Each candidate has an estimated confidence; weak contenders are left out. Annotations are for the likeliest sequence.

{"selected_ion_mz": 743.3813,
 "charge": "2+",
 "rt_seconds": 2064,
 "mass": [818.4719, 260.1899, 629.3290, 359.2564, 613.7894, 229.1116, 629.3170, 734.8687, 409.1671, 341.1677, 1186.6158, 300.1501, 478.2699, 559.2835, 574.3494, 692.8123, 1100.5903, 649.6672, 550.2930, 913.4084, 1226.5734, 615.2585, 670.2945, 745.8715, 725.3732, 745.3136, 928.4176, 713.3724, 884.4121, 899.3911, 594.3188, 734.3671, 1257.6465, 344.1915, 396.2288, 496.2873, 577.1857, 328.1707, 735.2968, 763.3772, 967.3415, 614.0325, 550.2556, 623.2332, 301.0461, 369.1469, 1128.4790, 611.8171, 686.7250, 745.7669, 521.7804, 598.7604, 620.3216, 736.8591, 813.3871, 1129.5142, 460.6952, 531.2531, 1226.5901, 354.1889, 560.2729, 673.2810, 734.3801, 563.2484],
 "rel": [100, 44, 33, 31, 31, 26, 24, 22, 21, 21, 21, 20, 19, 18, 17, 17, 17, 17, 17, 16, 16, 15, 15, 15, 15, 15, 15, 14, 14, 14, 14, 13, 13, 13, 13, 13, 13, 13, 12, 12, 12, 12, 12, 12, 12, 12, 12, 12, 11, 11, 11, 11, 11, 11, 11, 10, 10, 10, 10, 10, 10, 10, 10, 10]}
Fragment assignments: 260.1899: y2, 359.2564: y3, 574.3494: y5, 818.4719: y7, 478.2699: y8^2+, 521.7804: y9^2+, 550.2930: y10^2+, 1186.6158: y11, 1257.6465: y12, 629.3290: y12^2+, 300.1501: b3, 1226.5734: b12, 613.7894: b12^2+, 620.3216: y12-H2O^2+, 734.3801: p-H2O^2+, 734.8687: p-NH3^2+, 369.1469: int(SGSH), 559.2835: int(PFSQV)
First choice: DIASGSHPFSQVLK
How sure: near certain, 99%
Modifications: none
Formula: C66H104N18O21
Precursor error: -9.6 ppm
Share of listed intensity explained: 42%
Bond coverage: 9 of 13
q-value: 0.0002
Observed mass: 1484.748 Da
Termini: one end was not made by the enzyme

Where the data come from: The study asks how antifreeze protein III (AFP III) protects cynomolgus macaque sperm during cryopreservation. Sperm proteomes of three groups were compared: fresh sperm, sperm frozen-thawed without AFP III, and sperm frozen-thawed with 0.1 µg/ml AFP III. Experimental condition: organism: Macaca fascicularis; material: sperm. Protease for the digest: trypsin. Measurements were performed with timsTOF Pro as the instrument.